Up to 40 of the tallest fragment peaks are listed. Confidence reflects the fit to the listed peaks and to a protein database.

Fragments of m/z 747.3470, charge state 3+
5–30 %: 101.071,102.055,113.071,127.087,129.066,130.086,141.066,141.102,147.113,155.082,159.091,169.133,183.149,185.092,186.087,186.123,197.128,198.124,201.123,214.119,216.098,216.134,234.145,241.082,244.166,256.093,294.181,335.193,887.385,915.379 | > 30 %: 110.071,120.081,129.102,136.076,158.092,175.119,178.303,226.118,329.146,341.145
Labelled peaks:
- y1, 147.113
- y2, 234.145
- y3, 335.193
- b2, 186.087
- b8, 915.379
- y1-H2O, 129.102
- y1-NH3, 130.086
- y2-H2O, 216.134
- a2, 158.092
- a8, 887.385
- Q immonium, 101.071
- E immonium, 102.055
- Y immonium, 136.076
Sequence: NAEAERDELQEELSQYTSK (prob. 90%)
Chemical formula: C92H146N26O39; Error: -2.2 ppm; Explained intensity: 33%; Backbone bonds with an ion: 5 of 18; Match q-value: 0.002; Organism: Scylla paramamosain; Measured neutral mass: 2239.019 Da; Stretches of unproven order: N1-A2, E3-E8, L9-Y16

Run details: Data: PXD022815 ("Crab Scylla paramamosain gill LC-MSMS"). Sample organism: Scylla paramamosain. The proteins were cleaved with trypsin. MS2 spectra: HCD, acquired on Orbitrap Fusion Lumos.